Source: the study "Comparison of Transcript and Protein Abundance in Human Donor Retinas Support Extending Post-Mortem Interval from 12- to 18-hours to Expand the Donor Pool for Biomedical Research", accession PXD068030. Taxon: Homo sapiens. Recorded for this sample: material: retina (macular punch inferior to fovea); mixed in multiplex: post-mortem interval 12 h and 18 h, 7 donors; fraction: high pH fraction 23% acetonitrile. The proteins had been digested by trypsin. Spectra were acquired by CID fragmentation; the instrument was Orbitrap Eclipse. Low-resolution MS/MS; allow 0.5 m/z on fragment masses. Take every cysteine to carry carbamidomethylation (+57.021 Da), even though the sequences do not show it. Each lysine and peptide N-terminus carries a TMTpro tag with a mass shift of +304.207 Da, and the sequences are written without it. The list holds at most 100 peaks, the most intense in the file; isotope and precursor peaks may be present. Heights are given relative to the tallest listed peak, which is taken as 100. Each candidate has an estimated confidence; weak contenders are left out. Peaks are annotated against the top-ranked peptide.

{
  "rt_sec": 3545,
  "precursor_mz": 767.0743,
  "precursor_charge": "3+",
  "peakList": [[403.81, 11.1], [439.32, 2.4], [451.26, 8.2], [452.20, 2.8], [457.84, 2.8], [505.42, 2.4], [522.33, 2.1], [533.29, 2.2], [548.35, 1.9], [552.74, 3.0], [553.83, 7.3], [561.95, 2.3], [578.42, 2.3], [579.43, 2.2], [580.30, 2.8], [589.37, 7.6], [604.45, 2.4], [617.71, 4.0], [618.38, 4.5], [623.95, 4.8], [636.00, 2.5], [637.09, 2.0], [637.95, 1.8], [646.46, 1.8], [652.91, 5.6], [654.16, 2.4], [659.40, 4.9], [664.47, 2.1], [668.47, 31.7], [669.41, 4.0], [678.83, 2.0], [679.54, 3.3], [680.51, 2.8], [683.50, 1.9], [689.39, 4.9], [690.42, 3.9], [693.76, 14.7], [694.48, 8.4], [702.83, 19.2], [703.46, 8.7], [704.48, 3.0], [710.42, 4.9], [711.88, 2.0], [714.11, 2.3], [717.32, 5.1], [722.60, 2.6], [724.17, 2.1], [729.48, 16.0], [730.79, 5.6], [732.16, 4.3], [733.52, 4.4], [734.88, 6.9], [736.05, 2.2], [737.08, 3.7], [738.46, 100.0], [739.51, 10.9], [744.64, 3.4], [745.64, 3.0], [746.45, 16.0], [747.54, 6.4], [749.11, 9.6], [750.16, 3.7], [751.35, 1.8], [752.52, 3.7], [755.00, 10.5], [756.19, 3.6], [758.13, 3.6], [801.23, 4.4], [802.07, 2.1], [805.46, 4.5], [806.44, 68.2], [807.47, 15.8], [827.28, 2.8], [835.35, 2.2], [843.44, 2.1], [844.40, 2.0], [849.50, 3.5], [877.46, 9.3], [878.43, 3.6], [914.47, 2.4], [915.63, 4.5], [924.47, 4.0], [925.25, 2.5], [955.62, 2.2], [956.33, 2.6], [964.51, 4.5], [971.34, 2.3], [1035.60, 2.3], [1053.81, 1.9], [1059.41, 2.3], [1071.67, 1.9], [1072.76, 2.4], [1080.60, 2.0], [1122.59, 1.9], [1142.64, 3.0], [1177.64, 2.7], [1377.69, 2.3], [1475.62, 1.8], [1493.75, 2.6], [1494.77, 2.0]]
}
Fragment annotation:
y4²⁺: 403.81
y1: 451.26
y1 isotope: 452.20
y8²⁺: 561.95
b11²⁺: 668.47
b12-H2O²⁺: 702.83
b13-H2O²⁺: 738.46
y4: 806.44
y4 isotope: 807.47
b6: 849.50
y5: 877.46
y5 isotope: 878.43
y6: 964.51
b7: 1035.60
y8: 1122.59
b9: 1177.64
b13: 1493.75
b13 isotope: 1494.77
Ranking:
1. DVGSSVWAAGTSAPEEK - confident
Matched intensity: 47% | Cleavages seen: 7 of 16 | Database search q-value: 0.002 | Residues whose order the peaks leave open: D1-V6, G10-T11, P14-E16